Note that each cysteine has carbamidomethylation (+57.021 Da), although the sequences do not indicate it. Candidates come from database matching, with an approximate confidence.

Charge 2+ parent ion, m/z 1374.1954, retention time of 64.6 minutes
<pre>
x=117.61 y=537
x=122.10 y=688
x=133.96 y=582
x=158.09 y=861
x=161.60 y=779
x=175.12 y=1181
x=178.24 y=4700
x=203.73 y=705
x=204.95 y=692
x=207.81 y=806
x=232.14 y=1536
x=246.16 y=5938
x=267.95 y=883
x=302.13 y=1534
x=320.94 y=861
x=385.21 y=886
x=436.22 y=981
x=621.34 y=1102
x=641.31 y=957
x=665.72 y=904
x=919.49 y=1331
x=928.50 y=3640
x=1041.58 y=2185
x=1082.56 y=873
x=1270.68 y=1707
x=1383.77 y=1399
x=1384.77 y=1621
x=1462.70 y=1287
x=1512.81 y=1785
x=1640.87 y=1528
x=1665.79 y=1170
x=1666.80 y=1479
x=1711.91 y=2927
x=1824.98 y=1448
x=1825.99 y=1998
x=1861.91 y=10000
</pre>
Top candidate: TFM[Oxidation]GLEEVLAQELTQLGANNVQIGR
How sure: 90%
Modified residues: oxidation on M3; Chemical formula: C118H195N33O40S; Error: -7.2 ppm; Explained intensity: 39%; Backbone bonds with an ion: 10 of 24; Residues whose order the peaks leave open: T1-V8, T14-Q15, G17-I23
Assigned peaks:
<pre>
x=117.61 y=537 [none]
x=122.10 y=688 [none]
x=133.96 y=582 [none]
x=158.09 y=861 [y1-NH3]
x=161.60 y=779 [none]
x=175.12 y=1181 [y1]
x=178.24 y=4700 [none]
x=203.73 y=705 [none]
x=204.95 y=692 [none]
x=207.81 y=806 [none]
x=232.14 y=1536 [y2]
x=246.16 y=5938 [none]
x=267.95 y=883 [none]
x=302.13 y=1534 [none]
x=320.94 y=861 [none]
x=385.21 y=886 [none]
x=436.22 y=981 [none]
x=621.34 y=1102 [none]
x=641.31 y=957 [none]
x=665.72 y=904 [none]
x=919.49 y=1331 [none]
x=928.50 y=3640 [y9]
x=1041.58 y=2185 [y10]
x=1082.56 y=873 [y20-H2O++]
x=1270.68 y=1707 [y12]
x=1383.77 y=1399 [y13]
x=1384.77 y=1621 [y13 M+1]
x=1462.70 y=1287 [none]
x=1512.81 y=1785 [y14]
x=1640.87 y=1528 [y15]
x=1665.79 y=1170 [none]
x=1666.80 y=1479 [none]
x=1711.91 y=2927 [y16]
x=1824.98 y=1448 [y17]
x=1825.99 y=1998 [y17 M+1]
x=1861.91 y=10000 [none]
</pre>

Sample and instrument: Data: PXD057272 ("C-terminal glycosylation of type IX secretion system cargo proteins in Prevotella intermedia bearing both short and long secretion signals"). Taxon: Prevotella intermedia ATCC 25611 = DSM 20706. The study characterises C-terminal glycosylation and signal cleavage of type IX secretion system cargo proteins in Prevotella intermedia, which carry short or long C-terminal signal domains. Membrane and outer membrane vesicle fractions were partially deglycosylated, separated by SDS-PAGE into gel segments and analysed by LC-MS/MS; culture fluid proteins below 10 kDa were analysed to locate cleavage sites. Sample conditions: strain: ATCC 25611; medium: brain-heart infusion and tryptic soy broth with hemin, vitamin K and cysteine; time: 24 h growth. Proteins were digested with trypsin. Run on Orbitrap Fusion Lumos.